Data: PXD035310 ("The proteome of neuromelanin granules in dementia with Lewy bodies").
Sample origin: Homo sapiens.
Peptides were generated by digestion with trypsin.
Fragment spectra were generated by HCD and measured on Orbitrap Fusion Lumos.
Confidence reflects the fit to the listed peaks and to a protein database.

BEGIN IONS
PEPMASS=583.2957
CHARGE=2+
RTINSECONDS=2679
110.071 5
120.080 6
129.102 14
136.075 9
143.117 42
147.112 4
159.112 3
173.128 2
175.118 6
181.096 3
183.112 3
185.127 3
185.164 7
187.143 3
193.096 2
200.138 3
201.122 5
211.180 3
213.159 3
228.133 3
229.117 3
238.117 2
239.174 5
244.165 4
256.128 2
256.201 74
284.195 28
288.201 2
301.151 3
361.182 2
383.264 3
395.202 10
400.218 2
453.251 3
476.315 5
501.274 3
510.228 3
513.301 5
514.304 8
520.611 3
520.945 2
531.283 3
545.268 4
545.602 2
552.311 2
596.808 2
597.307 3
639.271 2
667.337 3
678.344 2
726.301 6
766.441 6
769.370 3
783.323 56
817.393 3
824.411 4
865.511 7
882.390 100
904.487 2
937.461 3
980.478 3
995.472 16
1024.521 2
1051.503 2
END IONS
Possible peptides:
1. (cam)-LLVGSEDYGR [high]
PTMs: carbamidomethylation on the N-terminus
Calculated mass: 1164.5775 Da
Mass error: -0.6 ppm
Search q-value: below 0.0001
Source protein: Spectrin alpha chain, non-erythrocytic 1 (SPTAN1, Q13813)
Observed mass: 1164.577 Da
Order not fixed by the main ion series: Y8-G9
Peak assignments:
y1: 175.118
y3: 395.202
y4: 510.228
y5: 639.271
y6: 726.301
y7: 783.323
y8: 882.390
y9: 995.472
b2: 284.195
b3: 383.264
a1: 143.117
a2: 256.201
internal LV-CO: 185.164
internal LV: 213.159
Y immonium: 136.075